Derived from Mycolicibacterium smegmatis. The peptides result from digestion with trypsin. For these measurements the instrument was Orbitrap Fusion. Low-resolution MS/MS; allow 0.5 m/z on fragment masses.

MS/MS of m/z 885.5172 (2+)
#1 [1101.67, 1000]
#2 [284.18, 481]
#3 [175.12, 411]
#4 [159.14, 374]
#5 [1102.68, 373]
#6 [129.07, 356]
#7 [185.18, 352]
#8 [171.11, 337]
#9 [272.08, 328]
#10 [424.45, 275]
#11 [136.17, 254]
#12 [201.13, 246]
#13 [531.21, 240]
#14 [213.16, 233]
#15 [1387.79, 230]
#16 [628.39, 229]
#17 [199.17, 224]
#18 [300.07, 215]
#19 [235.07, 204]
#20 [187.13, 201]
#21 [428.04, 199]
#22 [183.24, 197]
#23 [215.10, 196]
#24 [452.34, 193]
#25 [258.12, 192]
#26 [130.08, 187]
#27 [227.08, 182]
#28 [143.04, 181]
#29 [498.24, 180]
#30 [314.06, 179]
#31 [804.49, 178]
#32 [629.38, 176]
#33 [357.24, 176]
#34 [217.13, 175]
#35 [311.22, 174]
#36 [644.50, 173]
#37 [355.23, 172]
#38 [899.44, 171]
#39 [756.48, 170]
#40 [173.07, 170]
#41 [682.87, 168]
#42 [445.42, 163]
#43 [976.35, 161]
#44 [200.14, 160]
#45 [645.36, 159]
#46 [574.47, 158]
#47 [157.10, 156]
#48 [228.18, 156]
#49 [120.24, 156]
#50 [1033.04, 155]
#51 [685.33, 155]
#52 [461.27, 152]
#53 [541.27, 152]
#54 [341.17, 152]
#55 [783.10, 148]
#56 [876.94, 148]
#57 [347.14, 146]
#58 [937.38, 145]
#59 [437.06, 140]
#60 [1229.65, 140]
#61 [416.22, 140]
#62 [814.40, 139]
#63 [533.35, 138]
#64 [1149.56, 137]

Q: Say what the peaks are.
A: 175.12 y1, 629.38 y6, 1101.67 y10, 1229.65 y11, 1387.79 y13, 171.11 b2, 284.18 b3, 157.10 y1-H2O, 452.34 b5-H2O, 143.04 a2, 355.23 a4, 541.27 b6 or y5-NH3, 136.17 imm. Y, 1102.68 y10 isotope

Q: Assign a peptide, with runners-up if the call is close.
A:
- VALVSAQPIYVALNGVR (near certain, 99%)

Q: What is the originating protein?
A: Acyl-CoA dehydrogenase (MSMEG_5906, A0R4P4), residues 246 to 262.

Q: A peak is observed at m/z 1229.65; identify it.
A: m/z 1229.65, ion y11, the last 11 residues (QPIYVALNGVR), charge 1+.

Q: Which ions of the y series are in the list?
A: y1, y6, y10, y11 and y13.

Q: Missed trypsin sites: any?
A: No.